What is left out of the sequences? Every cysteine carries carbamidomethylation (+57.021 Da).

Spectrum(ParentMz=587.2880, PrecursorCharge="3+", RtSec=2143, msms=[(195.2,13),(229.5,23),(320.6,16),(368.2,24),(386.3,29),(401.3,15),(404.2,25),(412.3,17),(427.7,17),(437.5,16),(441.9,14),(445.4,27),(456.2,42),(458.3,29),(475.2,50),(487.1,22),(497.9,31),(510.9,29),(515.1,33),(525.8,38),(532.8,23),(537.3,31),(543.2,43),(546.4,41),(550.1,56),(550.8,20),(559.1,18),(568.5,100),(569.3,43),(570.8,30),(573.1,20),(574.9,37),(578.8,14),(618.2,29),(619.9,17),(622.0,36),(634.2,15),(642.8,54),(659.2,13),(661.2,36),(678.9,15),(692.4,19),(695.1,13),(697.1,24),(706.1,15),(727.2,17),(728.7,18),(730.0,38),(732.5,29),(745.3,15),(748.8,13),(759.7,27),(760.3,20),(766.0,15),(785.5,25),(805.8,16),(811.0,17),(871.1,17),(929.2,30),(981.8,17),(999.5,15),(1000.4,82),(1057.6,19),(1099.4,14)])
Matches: {"ATEDAELQAAVDAATQR": 0.90}
Modified residues: none
Theoretical neutral mass: 1758.8384 Da
Error: +2.1 ppm
Bonds covered: 7 of 16
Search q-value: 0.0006
Organism: Trichococcus patagoniensis
Precursor neutral mass: 1758.842 Da
Fragment matches: 404.2: y3; 475.2: y4; 546.4: y5; 661.2: y6; 760.3: y7; 730.0: y14 2+; 929.2: b9; 1000.4: b10; 1099.4: b11; 550.1: b11 2+; 678.9: b14 2+; 456.2: b9-H2O 2+

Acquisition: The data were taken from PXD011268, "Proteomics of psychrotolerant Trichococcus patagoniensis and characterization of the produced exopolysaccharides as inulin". Biological source: Trichococcus patagoniensis. Cells lysed by French press; 40 µg protein run briefly on SDS gel, Coomassie stained, reduced and carbamidomethylated, cut into 4 slices, in-gel trypsin digestion; nanoLC–LTQ-Orbitrap XL MS/MS. Sample details: strain: DSM 18806T; material: cells; treatment: growth at 30 °C; extract: French press lysate, in-gel tryptic digest; fraction: gel slice a. Enzymatic digestion was performed using trypsin. For these spectra the fragmentation method was CID. Fragment masses are of low resolution, good to about 0.5 m/z.